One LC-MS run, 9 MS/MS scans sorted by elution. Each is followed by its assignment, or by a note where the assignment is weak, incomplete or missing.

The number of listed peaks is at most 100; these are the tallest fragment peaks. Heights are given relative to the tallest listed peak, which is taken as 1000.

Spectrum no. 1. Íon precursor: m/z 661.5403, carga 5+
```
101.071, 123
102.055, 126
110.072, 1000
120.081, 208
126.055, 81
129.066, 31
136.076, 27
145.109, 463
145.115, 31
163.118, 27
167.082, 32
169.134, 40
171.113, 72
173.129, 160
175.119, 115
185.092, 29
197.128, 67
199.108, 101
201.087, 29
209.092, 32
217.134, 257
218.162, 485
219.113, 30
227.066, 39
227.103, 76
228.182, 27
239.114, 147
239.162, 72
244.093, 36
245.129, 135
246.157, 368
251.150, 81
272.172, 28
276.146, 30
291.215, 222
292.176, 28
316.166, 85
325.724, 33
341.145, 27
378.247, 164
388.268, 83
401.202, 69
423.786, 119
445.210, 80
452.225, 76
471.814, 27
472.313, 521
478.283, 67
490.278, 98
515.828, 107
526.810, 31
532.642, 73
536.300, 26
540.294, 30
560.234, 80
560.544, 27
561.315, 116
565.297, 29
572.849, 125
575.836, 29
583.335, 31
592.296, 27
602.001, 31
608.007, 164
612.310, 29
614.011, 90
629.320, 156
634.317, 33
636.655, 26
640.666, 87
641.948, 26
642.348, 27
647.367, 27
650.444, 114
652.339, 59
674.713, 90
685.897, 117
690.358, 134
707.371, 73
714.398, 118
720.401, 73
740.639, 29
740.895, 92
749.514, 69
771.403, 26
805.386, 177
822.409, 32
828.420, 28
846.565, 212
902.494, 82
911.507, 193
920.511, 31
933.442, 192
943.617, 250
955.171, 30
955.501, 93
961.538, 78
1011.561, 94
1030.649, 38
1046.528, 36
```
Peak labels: none made
Proposed peptides: not identified

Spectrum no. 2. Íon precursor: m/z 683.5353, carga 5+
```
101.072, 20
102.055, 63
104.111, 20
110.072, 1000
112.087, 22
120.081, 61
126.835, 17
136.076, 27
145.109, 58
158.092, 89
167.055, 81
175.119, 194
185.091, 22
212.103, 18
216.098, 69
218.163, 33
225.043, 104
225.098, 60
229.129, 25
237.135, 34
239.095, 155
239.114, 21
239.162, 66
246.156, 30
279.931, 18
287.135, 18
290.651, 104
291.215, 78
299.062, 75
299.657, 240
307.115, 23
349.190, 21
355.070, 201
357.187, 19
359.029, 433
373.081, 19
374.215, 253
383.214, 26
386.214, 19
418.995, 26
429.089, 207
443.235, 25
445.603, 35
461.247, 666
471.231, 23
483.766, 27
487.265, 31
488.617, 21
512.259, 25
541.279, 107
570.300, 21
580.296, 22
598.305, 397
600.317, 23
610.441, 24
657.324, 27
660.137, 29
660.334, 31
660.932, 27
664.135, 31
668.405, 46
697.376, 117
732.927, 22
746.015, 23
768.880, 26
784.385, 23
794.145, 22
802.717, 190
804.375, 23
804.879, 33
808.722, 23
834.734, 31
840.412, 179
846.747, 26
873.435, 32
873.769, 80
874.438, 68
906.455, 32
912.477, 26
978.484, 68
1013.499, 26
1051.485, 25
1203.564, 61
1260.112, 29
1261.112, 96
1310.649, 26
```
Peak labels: none made
Proposed peptides: no peptide assigned

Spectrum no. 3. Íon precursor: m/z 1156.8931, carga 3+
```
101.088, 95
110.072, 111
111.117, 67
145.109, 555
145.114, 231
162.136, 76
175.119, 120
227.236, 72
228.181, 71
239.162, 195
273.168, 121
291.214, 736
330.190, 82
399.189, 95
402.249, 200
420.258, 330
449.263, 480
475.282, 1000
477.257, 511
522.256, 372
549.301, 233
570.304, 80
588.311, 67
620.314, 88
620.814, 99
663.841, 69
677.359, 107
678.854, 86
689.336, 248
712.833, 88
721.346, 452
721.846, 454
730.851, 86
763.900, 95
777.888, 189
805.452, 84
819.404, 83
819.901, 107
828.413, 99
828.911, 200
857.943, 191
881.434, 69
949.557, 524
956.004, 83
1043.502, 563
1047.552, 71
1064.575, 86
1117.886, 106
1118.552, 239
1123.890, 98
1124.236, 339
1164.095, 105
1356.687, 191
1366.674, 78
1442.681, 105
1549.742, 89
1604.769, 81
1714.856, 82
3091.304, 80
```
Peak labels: none made
Proposed peptides: unidentified

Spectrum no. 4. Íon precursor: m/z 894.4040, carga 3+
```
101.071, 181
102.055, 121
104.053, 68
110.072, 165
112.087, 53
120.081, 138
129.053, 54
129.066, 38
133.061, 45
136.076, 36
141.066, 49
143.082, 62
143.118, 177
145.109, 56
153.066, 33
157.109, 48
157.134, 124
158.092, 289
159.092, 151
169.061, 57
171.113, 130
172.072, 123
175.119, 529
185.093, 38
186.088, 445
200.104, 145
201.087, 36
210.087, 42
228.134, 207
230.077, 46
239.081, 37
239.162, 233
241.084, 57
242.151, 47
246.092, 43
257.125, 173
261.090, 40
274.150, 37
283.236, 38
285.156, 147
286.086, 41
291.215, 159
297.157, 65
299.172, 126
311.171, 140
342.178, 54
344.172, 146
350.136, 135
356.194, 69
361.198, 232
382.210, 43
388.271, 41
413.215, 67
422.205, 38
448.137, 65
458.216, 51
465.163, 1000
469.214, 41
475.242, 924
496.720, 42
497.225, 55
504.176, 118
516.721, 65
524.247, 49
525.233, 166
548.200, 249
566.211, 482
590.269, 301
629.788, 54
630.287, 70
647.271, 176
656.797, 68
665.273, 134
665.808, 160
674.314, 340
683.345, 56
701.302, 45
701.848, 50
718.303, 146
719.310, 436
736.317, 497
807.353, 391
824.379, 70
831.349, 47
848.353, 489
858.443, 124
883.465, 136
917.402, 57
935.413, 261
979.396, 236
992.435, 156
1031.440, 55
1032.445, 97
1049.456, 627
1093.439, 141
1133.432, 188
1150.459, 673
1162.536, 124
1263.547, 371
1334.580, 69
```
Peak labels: none made
Proposed peptides: no reliable match

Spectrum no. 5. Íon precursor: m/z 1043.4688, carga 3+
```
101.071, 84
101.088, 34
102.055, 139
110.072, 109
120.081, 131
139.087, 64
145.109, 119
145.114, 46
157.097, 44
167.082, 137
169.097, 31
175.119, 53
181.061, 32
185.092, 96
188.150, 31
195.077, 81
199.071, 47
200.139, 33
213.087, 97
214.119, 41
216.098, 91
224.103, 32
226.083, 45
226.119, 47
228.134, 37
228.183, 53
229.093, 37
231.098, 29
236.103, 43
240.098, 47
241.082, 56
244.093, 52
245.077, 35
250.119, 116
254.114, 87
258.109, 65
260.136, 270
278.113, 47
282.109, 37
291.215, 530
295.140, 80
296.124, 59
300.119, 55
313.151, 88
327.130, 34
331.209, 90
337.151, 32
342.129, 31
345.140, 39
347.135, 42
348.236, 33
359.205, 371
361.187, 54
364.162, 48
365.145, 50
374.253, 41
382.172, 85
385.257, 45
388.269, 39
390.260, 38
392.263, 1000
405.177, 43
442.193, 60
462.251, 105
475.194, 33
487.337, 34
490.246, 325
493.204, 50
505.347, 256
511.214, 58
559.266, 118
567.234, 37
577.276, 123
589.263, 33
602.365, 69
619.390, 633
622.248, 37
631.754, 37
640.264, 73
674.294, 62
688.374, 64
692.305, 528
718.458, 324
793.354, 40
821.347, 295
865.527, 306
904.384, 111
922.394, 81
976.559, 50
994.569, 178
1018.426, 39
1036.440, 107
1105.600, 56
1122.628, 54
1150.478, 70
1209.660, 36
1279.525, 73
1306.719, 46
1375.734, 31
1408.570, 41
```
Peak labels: [(120.08, "immonium F"), (145.11, "intact tag"), (110.07, "immonium H"), (101.07, "immonium Q"), (175.12, "y1")]
Proposed peptides:
1. [iTRAQ4plex]-SHDLMSGFWNAC[Carbamidomethyl]YDTLMSSGQRHQR - 35%

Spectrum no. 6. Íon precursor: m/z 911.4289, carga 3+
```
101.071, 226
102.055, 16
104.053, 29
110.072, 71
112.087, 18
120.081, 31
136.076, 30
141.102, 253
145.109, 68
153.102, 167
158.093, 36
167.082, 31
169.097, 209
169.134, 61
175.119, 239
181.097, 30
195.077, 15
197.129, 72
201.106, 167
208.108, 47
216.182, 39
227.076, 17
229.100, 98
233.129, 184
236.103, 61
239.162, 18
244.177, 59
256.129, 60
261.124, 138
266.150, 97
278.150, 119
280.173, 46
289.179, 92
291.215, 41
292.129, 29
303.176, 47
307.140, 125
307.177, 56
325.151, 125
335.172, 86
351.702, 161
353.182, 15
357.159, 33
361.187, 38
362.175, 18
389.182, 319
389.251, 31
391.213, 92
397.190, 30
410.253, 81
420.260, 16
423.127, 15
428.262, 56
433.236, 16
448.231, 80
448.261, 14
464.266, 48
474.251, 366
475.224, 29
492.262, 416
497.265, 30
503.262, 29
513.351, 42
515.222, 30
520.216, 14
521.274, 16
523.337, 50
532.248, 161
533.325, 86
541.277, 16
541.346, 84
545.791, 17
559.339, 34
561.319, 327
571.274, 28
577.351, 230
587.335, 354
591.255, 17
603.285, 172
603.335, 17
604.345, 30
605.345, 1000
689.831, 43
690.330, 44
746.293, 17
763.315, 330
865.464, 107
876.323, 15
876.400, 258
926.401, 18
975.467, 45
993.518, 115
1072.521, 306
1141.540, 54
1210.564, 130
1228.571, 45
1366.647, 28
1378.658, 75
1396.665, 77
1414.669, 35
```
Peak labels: none made
Proposed peptides: unknown

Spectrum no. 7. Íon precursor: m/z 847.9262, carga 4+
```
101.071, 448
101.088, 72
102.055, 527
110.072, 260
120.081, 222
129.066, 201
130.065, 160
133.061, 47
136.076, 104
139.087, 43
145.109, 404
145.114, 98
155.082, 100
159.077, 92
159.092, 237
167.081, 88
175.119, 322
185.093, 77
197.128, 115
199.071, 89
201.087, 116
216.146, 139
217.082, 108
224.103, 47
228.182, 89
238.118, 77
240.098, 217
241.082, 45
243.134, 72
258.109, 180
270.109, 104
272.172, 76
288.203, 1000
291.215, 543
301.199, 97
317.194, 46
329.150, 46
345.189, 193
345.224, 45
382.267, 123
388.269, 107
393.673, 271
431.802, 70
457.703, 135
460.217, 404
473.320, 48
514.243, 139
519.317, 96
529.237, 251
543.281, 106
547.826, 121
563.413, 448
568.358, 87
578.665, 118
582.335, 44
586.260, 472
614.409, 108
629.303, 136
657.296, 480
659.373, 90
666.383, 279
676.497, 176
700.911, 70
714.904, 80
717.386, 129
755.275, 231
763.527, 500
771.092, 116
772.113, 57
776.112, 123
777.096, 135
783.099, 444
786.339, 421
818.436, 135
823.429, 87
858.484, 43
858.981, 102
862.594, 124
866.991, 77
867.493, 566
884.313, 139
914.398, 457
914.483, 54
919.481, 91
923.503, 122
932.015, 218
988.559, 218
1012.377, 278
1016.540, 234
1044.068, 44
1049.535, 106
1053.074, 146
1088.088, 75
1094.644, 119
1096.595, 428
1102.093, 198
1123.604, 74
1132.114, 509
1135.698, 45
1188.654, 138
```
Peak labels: none made
Proposed peptides: unknown

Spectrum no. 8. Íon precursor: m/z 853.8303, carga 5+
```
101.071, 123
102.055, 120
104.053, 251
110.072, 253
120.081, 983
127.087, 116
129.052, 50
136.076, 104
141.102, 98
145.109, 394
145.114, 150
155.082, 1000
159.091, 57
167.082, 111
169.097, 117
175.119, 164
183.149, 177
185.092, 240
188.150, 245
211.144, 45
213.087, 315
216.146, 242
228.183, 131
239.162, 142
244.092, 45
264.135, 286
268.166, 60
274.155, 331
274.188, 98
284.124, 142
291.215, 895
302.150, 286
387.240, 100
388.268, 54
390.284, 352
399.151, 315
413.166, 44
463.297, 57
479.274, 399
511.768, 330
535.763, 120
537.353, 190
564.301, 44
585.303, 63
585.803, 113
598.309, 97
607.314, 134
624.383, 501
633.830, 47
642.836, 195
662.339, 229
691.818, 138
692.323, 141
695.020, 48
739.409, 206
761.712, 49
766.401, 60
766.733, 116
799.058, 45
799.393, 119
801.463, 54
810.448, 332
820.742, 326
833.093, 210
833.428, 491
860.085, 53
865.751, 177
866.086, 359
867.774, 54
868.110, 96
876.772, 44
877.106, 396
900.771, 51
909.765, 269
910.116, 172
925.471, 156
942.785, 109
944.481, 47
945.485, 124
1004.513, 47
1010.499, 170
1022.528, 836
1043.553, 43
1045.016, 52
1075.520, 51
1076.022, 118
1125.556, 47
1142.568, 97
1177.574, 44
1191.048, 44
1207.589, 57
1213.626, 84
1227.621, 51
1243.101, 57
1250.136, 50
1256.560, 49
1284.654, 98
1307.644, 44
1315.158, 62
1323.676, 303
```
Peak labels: none made
Proposed peptides: no reliable match

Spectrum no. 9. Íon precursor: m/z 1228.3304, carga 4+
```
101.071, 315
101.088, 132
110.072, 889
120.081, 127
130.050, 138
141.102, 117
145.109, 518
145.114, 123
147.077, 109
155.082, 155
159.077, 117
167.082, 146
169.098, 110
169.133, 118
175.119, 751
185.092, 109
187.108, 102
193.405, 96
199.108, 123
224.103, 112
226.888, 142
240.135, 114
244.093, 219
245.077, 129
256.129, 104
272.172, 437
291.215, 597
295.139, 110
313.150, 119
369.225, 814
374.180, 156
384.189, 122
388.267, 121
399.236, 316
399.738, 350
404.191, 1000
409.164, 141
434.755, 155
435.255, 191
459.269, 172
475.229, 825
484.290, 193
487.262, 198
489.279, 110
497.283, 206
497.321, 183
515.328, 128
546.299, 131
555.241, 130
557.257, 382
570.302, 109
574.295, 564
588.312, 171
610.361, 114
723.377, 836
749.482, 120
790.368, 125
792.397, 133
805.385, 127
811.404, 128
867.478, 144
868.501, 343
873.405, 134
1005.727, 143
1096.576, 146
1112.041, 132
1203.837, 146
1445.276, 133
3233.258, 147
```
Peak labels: none made
Proposed peptides: none found

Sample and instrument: Material from Mus musculus was analysed. Protease: trypsin. The peptides were measured on Q Exactive.